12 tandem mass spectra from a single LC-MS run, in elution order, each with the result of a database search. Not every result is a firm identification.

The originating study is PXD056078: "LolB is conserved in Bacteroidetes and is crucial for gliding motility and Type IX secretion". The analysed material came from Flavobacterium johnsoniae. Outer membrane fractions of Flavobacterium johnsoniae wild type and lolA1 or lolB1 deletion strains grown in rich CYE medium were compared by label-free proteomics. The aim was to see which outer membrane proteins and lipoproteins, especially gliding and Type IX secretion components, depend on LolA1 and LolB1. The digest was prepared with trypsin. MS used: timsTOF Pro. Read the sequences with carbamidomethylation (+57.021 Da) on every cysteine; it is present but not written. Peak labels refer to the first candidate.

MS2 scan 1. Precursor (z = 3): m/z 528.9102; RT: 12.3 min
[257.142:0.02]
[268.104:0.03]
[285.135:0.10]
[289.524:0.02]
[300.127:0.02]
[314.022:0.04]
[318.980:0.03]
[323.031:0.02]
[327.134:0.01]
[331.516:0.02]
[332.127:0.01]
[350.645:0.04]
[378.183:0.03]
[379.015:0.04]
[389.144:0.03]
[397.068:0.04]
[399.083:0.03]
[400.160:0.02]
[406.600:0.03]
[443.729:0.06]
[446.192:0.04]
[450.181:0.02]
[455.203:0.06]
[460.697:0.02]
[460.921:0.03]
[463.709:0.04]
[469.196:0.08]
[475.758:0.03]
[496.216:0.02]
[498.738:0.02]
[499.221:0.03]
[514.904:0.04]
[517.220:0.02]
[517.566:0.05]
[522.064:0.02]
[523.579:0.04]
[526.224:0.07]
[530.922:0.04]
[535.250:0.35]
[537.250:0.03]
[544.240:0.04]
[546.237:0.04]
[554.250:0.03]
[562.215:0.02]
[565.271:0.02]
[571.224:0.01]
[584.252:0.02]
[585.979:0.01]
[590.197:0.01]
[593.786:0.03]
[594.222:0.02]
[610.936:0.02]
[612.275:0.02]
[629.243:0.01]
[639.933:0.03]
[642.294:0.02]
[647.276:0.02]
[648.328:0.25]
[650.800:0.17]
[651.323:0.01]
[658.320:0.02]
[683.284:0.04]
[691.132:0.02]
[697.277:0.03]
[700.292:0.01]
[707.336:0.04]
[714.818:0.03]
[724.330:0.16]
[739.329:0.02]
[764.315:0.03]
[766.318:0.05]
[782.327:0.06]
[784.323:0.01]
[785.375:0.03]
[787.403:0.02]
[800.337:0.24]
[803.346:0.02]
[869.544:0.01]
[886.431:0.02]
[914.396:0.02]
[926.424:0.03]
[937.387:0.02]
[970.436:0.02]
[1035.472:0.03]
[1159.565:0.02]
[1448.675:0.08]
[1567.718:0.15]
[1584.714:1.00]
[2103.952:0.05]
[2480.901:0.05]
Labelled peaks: 535.250 y5 | 648.328 y6 +I | 785.375 y7 +H | 886.431 y8 +T | 443.729 y8(2+) | 650.800 y12(2+) | 724.330 y13(2+) +F | 285.135 b2 +HF | 400.160 b3 +N(+0.98) | 571.224 b5 +GN | 800.337 b7 +QT | 937.387 b8 +H | 469.196 b8(2+) | 554.250 b10(2+) +IG | 498.738 y9-H2O(2+) | 642.294 y12-NH3(2+) | 782.327 b7-H2O | 517.220 b9-NH3(2+) | 257.142 a2 | 1584.714 prec | 300.127 GNQ internal
Assignment: HFN(+0.98)GNQTHIGTSDR
Probability: 90%
Other candidates: HFNGN(+0.98)QTHIGTSDR (10%)
Modifications: deamidation on N3 | Theoretical neutral mass: 1583.7077 Da

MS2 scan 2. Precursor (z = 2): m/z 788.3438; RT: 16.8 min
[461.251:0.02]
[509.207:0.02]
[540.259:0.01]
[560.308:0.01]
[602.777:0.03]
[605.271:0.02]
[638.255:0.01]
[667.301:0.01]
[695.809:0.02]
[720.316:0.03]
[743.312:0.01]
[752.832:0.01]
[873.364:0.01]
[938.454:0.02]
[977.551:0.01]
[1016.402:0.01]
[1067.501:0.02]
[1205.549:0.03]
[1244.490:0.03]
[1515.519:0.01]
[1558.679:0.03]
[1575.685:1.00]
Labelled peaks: 560.308 y5 | 938.454 y8 +FAC | 1067.501 y9 +E | 602.777 y10(2+) +H | 667.301 y11(2+) +E | 695.809 y12(2+) +G | 752.832 y13(2+) +N | 509.207 b5 | 638.255 b6 +E | 1016.402 b9 +FAC | 1244.490 b11 +VQ(+0.98) | 1575.685 prec
Assignment: ANGEHEFACVQ(+0.98)GQK
Probability: 75%
Other candidates: ANGEHEFACVQGQ(+0.98)K (15%)

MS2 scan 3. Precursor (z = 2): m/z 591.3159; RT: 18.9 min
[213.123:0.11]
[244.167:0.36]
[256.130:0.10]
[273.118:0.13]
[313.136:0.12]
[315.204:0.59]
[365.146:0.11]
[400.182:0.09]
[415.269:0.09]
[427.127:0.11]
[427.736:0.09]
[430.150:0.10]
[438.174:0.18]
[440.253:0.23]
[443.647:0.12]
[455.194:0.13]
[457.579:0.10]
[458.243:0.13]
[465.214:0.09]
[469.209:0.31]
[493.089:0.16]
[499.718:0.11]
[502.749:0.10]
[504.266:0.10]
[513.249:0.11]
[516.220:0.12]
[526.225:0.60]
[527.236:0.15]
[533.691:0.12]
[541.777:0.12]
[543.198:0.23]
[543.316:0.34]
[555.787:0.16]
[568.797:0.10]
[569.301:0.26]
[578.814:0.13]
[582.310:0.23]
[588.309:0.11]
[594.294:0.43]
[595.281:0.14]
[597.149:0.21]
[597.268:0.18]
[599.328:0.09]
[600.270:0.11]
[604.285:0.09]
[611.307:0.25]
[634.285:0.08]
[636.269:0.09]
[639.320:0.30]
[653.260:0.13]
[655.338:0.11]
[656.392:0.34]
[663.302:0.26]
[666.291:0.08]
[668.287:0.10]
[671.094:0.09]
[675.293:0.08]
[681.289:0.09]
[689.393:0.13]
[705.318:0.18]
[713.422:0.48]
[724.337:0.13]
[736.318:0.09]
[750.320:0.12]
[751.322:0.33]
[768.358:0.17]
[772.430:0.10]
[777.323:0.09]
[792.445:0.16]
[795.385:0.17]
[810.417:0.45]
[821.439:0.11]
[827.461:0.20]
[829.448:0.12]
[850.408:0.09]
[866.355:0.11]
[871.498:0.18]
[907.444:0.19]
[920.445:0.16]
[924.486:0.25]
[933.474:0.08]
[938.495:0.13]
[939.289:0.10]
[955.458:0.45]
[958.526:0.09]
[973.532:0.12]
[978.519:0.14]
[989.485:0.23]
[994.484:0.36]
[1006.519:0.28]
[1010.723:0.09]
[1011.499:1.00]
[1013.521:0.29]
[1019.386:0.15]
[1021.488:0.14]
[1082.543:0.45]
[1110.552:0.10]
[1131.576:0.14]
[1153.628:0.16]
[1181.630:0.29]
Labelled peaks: 244.167 y2 +PK | 315.204 y3 +A | 543.316 y5 +EV | 656.392 y6 +I | 713.422 y7 +G | 827.461 y8 +N | 924.486 y9 +N(-17.03) | 1011.499 y10 +S | 1082.543 y11 +A | 541.777 y11(2+) | 469.209 b5 | 526.225 b6 +G | 639.320 b7 +I | 768.358 b8 +E | 907.444 y9-NH3 | 994.484 y10-NH3 | 751.322 b8-NH3 | 850.408 b9-NH3 | 920.445 b10-H2O | 582.310 prec-H2O(2+)
Assignment: VASN(-17.03)NGIEVAPK
Probability: 70%
Other candidates: nothing close

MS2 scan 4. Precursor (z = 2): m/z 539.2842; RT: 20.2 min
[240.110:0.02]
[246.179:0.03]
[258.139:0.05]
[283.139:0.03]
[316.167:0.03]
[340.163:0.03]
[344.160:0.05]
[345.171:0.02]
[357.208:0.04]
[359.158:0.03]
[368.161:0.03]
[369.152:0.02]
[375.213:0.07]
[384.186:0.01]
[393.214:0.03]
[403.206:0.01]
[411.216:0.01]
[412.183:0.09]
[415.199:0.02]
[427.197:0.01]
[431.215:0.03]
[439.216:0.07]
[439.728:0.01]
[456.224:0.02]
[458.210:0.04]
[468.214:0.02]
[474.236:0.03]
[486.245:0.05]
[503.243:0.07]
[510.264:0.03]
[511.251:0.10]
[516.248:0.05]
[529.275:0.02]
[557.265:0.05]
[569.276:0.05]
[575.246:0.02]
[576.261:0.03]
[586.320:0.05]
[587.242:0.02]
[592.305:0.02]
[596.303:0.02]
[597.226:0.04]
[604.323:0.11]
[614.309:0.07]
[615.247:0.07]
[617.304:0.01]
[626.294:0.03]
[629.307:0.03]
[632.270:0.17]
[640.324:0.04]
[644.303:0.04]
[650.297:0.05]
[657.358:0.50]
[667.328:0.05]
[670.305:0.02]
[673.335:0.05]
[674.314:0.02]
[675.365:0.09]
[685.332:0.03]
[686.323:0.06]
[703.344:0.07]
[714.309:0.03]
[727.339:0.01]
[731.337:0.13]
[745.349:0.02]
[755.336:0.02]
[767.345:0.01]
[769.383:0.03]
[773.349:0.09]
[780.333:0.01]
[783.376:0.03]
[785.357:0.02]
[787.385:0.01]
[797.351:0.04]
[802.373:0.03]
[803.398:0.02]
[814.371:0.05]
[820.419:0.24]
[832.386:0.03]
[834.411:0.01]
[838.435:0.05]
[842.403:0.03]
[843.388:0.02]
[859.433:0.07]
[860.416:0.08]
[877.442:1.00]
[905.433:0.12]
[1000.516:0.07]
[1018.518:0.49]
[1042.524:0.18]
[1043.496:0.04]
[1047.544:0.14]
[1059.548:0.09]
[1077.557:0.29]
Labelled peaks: no assignments
Assignment: no peptide assigned

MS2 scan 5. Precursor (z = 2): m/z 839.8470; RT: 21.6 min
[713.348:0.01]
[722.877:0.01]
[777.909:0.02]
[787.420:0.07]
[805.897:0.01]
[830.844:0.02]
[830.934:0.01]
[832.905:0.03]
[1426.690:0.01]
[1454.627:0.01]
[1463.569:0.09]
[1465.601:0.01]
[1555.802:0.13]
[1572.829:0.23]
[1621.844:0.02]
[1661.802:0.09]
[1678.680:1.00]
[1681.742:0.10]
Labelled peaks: 1463.569 y13 | 830.844 prec-H2O(2+) | 1678.680 prec
Assignment: NTPYAAQMAAEDCSK + a sodium ion in place of a proton (+21.982 Da) (site open)
Probability: 40%
Other candidates: nothing close

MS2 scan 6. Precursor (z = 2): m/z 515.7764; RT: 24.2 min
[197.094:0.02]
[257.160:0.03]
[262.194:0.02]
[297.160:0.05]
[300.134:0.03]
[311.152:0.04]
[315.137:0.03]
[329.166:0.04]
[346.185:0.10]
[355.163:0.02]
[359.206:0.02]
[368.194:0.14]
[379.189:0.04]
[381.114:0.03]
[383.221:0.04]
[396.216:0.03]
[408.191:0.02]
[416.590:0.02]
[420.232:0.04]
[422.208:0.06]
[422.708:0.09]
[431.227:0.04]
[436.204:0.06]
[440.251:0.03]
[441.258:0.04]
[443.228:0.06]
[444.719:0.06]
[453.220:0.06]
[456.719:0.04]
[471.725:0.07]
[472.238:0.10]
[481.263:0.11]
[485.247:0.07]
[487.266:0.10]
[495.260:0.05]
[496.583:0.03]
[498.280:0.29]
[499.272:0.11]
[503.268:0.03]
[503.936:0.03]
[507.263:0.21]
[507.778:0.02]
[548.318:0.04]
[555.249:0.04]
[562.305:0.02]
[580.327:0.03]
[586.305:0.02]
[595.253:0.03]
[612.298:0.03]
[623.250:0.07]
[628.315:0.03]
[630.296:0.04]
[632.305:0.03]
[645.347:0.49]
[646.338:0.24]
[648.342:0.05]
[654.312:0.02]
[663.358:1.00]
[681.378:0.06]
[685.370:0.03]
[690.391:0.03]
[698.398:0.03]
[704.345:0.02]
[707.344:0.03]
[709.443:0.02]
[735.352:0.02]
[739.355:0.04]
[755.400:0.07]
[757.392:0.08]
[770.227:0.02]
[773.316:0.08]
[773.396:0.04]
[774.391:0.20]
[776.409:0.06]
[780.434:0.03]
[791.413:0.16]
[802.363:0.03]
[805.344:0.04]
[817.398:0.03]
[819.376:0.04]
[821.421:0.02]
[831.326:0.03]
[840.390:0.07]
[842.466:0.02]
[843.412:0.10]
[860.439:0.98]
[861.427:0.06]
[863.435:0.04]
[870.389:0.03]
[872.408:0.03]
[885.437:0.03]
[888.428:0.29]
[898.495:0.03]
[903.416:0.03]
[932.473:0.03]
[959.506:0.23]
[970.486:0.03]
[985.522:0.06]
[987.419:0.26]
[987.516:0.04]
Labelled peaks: 346.185 y3 +NGR | 663.358 y6 +FGL | 791.413 y7 +Q | 396.216 y7(2+) | 860.439 y8 +S(-18.01) | 959.506 y9 +V | 368.194 b4 | 685.370 b7 +FGL | 441.258 y4-H2O | 646.338 y6-NH3 | 774.391 y7-NH3 | 843.412 y8-NH3 | 422.208 y8-NH3(2+) | 555.249 b6-NH3 | 507.263 prec-NH3(2+)
Assignment: AVS(-18.01)QFGLNGR
Probability: 85%
Other candidates: nothing close
Modifications: dehydration on S3 | Theoretical neutral mass: 1029.5356 Da

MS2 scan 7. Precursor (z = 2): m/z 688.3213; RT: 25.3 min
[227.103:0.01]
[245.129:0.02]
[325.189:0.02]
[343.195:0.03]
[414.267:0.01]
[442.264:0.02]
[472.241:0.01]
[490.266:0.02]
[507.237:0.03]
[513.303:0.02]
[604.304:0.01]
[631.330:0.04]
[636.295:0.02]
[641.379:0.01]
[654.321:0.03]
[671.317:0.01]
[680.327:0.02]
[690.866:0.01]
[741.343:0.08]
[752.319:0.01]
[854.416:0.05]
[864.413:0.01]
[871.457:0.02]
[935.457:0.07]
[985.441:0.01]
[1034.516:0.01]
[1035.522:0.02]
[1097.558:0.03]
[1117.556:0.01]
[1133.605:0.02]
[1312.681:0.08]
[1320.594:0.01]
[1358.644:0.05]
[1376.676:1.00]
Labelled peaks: 507.237 y5 | 654.321 y6 +F | 741.343 y7 +S | 854.416 y8 +I | 1097.558 y10 +DK | 636.295 y6-H2O
Assignment: DYDKISFN(+0.98)STGK
Probability: 45%
Other candidates: nothing close

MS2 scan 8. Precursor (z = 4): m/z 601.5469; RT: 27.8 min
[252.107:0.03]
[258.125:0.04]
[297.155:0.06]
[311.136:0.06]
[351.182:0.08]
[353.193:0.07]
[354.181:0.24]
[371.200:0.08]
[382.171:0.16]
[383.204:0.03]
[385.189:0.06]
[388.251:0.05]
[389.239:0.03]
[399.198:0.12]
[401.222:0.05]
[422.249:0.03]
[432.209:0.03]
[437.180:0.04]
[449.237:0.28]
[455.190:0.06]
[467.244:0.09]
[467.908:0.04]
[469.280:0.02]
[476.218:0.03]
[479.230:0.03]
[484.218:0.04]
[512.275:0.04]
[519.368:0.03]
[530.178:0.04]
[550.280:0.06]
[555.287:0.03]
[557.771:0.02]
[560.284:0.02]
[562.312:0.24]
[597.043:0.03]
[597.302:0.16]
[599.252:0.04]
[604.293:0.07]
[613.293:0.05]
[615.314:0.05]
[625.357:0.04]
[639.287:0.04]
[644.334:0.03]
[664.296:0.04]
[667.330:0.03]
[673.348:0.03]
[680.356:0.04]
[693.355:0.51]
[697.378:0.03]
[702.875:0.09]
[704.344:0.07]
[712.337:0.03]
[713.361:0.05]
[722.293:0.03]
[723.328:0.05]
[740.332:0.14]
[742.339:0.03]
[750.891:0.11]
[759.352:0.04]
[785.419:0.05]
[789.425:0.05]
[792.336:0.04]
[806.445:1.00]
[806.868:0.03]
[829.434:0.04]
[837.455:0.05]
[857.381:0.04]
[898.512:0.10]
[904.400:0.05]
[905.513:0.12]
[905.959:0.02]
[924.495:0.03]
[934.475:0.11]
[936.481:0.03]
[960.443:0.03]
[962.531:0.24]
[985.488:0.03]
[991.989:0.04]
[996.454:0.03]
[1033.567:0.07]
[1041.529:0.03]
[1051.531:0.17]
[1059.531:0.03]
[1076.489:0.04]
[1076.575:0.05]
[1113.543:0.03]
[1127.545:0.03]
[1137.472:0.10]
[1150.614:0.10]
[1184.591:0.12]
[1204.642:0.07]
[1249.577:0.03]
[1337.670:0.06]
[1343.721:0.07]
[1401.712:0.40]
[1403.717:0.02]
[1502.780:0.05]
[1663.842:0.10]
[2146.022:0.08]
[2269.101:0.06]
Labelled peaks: 388.251 y3 +LQK | 680.356 y5 +YE | 1051.531 y9 | 351.182 y9(3+) | 1150.614 y10 +V | 644.334 y11(2+) +H | 1401.712 y13 +GG | 467.908 y13(3+) | 750.891 y14(2+) +V | 1663.842 y15 +Y | 555.287 y15(3+) | 905.959 y16(2+) +F | 934.475 y17(2+) +G | 991.989 y18(2+) +N(+0.98) | 2146.022 y19 +Y | 740.332 b6 | 597.043 prec-H2O(4+)
Assignment: EKYN(+0.98)GFYVGGHVGADKYELQK
Probability: 95%
Other candidates: nothing close
Modifications: deamidation on N4 | Theoretical neutral mass: 2402.1543 Da

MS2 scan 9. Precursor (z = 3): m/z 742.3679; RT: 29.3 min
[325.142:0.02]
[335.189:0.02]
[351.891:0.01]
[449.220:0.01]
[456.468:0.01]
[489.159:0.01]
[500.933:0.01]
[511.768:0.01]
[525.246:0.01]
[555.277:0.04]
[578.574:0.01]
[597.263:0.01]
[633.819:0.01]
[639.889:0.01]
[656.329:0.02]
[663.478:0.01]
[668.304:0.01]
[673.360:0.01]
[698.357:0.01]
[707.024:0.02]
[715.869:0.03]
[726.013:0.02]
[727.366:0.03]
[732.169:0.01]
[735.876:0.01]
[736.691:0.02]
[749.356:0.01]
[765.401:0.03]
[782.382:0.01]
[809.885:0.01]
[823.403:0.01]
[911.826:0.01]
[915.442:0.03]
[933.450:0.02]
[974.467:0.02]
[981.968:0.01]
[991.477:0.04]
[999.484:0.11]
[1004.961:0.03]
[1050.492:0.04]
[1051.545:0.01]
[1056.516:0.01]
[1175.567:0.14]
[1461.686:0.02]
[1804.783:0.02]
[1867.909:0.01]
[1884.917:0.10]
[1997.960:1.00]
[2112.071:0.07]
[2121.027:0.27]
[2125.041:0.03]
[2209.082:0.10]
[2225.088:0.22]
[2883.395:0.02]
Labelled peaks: 335.189 y3 +TSK | 555.277 y5 +GY | 656.329 y6 +T | 727.366 y7 +A | 915.442 y9 +ST | 1175.567 y11 +PY | 715.869 y13(2+) +RV | 765.401 y14(2+) +V | 1997.960 y19 | 999.484 y19(2+) | 449.220 y9-H2O(2+) | 933.450 b9-H2O | 736.691 prec-NH3(3+) | 2225.088 prec
Assignment: NIND(-18.01)GEAVRVPYSTATGYTSK
Probability: 20%
Other candidates: NINDGE(-18.01)AVRVPYSTATGYTSK (15%)

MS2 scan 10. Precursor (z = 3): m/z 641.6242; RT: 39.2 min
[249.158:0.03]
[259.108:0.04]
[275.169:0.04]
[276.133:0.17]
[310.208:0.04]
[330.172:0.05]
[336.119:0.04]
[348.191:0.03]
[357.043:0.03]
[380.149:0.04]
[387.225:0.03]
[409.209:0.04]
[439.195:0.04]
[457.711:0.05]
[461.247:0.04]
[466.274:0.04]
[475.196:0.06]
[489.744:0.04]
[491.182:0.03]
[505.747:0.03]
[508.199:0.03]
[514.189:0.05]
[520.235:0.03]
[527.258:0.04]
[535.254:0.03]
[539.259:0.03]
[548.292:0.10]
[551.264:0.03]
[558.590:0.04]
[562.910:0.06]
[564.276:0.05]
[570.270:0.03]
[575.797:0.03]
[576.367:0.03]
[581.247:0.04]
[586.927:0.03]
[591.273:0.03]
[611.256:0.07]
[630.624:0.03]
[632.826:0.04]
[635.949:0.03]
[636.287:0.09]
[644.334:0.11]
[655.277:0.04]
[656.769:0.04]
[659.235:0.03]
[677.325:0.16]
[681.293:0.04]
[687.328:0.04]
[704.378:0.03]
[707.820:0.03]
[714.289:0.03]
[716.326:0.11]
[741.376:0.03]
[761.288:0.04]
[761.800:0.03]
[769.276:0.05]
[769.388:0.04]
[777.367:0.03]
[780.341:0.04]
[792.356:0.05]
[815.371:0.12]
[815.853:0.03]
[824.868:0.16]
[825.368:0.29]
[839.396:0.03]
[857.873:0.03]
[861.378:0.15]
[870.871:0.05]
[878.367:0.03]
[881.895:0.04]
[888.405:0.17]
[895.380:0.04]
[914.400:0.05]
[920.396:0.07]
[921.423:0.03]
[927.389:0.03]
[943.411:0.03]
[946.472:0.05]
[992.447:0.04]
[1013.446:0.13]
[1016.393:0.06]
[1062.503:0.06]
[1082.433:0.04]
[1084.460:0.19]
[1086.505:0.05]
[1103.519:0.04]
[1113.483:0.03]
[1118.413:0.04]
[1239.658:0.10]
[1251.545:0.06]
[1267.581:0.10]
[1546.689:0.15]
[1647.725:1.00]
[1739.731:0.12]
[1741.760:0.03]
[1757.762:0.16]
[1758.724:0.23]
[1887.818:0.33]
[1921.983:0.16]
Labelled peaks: no assignments
Assignment: no peptide assigned

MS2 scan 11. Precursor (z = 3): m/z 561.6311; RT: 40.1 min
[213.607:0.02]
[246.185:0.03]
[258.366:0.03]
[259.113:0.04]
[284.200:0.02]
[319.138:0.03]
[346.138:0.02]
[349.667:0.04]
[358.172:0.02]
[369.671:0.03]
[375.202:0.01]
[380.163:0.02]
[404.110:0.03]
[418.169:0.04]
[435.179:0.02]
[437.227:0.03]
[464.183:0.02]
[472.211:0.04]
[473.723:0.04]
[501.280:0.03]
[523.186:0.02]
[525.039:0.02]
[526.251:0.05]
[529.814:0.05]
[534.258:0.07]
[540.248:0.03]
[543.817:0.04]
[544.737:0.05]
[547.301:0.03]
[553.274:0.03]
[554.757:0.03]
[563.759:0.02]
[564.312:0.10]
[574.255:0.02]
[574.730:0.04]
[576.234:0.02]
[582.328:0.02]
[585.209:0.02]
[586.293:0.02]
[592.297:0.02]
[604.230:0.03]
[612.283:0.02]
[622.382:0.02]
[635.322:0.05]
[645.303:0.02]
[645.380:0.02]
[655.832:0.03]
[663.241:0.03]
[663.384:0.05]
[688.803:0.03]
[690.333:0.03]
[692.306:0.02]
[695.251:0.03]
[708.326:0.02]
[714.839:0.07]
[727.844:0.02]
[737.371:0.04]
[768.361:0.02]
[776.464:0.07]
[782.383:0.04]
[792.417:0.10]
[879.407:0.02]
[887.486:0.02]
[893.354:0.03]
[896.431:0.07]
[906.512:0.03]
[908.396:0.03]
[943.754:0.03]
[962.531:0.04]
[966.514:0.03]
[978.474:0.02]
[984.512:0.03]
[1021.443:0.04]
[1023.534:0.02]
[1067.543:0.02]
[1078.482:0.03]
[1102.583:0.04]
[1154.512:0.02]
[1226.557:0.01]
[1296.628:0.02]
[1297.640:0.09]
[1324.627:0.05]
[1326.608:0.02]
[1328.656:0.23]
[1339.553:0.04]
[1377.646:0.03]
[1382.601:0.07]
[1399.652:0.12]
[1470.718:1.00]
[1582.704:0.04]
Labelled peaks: 246.185 y2 +VK | 564.312 y5 +NGF | 663.384 y6 +V | 776.464 y7 +I | 962.531 y9 +GE | 1328.656 y12 +NE(+21.98)T | 1470.718 y14 +AA | 792.417 y15(2+) +I | 284.200 b3 +VIA | 887.486 y8-H2O | 655.832 y12-H2O(2+) | 319.138 NGF internal
Assignment: VIAANETGEIVNGFVK + a sodium ion in place of a proton (+21.982 Da) (site open)
Probability: 90%
Other candidates: nothing close

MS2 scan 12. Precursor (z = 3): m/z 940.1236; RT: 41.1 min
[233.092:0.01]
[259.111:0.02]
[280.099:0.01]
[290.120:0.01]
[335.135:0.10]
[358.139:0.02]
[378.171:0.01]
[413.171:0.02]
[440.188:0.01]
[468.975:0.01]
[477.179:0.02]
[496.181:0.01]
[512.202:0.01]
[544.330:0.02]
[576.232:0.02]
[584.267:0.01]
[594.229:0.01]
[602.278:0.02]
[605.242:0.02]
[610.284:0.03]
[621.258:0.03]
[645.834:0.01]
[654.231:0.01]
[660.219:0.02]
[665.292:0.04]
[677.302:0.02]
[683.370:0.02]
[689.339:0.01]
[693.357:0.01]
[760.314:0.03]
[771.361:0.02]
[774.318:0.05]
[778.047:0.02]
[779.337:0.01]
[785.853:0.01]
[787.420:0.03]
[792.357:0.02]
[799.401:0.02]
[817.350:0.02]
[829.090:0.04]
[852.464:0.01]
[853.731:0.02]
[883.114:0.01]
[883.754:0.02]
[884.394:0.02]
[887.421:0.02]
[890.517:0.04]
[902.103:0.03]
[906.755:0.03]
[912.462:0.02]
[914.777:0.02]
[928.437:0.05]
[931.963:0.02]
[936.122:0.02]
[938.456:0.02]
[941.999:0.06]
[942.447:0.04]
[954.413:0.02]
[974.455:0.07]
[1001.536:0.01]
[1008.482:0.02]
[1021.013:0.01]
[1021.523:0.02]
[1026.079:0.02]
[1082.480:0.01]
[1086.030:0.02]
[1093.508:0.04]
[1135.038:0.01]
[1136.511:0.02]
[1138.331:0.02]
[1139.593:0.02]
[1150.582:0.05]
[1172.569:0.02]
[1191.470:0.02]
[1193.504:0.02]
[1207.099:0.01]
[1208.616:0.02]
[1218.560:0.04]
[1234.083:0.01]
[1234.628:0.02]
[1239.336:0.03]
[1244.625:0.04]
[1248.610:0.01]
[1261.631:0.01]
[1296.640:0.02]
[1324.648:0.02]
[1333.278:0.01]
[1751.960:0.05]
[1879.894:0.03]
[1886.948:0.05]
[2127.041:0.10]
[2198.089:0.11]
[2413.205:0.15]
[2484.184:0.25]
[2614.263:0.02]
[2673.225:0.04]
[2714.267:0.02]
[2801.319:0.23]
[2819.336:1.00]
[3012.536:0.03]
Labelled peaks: no assignments
Assignment: unassigned